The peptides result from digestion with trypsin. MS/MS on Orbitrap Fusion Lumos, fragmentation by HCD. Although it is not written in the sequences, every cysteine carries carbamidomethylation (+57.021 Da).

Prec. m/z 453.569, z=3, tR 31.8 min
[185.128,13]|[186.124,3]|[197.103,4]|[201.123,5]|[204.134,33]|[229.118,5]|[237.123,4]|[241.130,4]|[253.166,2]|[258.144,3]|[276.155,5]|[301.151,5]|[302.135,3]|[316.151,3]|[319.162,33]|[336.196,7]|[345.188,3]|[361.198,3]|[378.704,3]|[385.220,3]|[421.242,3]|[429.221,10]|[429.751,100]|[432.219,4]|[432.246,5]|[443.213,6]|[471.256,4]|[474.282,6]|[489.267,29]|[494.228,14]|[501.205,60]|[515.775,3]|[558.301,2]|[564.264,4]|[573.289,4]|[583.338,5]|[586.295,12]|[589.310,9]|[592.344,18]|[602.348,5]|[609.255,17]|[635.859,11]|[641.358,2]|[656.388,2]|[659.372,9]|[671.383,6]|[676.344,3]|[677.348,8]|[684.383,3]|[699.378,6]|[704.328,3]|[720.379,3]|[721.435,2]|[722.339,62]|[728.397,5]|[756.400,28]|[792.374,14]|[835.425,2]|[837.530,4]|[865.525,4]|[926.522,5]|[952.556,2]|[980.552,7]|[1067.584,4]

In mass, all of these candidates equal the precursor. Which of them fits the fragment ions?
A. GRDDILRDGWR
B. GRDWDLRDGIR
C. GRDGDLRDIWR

Answer: C, GRDGDLRDIWR. Ion types: b and y; matched: 3 for A, 2 for B and 8 for C.

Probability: 99%
Assigned peaks:
  197.103 b2-17
  361.198 y2
  385.220 DLR internal
  421.242 y6-17(2+)
  429.751 y6(2+)
  443.213 b8(2+)
  474.282 y3
  501.205 b5
  515.775 y8(2+)
  573.289 y9(2+)
  589.310 y4
Likely co-fragmented peptide: AILDSMEK [z=2] - b2 185.128, y2 276.155, y4 494.228, y5 609.255, y6 722.339, y7 835.425